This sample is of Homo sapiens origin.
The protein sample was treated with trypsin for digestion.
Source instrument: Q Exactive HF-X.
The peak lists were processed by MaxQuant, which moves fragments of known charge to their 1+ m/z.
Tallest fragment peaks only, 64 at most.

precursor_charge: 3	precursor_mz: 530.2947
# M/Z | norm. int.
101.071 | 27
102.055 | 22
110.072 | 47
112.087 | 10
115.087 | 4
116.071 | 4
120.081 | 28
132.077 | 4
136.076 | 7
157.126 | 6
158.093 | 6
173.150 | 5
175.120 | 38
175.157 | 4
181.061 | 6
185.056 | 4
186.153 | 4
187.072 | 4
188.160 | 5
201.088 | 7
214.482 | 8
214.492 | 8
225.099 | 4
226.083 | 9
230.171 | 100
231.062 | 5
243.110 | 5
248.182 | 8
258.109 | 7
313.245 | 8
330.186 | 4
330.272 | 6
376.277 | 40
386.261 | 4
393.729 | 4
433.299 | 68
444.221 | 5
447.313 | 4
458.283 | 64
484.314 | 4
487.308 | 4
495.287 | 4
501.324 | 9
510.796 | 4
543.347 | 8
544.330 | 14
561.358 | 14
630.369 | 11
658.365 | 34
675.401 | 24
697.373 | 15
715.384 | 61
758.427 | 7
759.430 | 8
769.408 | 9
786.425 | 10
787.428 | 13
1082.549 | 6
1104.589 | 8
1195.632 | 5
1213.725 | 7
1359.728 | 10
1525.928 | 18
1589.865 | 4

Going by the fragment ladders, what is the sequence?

The precursor ion at m/z 530.2947 carries charge 3+, so its neutral mass is 1587.862 Da.

y fragments, read from the C-terminus, starting with one water and one proton (19.018):
y1 376.277: +357.259 = K(+229.16)
y2 433.299: +57.022 = G
y3 561.358: +128.059 = Q
y4 675.401: +114.043 = N
Difference between MH+ and the last y ion: 913.47 = an unread stretch

Stepping through the b ions from the N-terminus, beginning from a proton (1.007):
b(n) 458.283: +457.276 = possibly D + L/I, or E + V, or M + P, after taking off the terminal +229.16
b(n) 658.365: +200.082 = possibly A + E
b(n) 715.384: +57.019 = G
b(n) 786.425: +71.041 = A

Given the precursor mass, the b ion at 786.425 and the y ion at 675.401 break bonds that are 128.05 apart: Q

Together the steps give <457.276><200.082>GAQNQGK[+229.1629], with each open stretch written as its mass.

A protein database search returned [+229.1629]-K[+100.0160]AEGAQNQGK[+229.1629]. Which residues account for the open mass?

- [+229.1629]-K[+100.0160]: calculated 457.274, observed 457.276
- AE: calculated 200.080, observed 200.082
The whole peptide comes to 1587.862 Da, against 1587.862 measured.

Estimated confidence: 0.90
Labelled peaks:
y_1 376.28
y_2 433.30
y_3 561.36
y_4 675.40
b_1 458.28
b_3 658.37
b_4 715.38
b_5 786.43
y_3-H2O 543.35
y_3-NH3 544.33
b_4-H2O 697.37
a_2 501.32
a_3 630.37
a_5 758.43
int(EG) 187.07
int(AE) 201.09
int(QN) 243.11
int(AEG) 258.11
immonium Q 101.07
immonium E 102.06
tag ion 230.17